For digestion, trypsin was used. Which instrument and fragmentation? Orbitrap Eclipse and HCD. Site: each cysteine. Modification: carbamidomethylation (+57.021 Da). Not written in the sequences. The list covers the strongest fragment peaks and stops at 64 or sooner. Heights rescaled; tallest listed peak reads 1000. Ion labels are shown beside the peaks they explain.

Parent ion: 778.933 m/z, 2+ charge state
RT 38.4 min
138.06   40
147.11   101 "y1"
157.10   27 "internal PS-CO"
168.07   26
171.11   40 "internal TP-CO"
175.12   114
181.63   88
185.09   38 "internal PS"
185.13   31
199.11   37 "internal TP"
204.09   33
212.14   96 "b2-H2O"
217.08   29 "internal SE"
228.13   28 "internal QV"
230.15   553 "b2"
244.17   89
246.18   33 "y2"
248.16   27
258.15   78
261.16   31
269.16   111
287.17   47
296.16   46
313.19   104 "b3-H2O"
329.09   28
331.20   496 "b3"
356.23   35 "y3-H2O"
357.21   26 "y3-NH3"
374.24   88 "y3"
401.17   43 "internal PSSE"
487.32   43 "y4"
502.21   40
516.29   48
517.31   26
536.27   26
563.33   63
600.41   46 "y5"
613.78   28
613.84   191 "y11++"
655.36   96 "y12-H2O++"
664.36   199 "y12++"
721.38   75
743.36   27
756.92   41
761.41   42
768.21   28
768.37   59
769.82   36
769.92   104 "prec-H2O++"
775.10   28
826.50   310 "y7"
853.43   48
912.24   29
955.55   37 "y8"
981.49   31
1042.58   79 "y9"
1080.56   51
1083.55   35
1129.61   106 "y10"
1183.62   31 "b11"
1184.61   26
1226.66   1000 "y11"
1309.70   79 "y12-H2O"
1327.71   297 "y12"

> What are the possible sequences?
TKTPSSEPELIQVK, 99%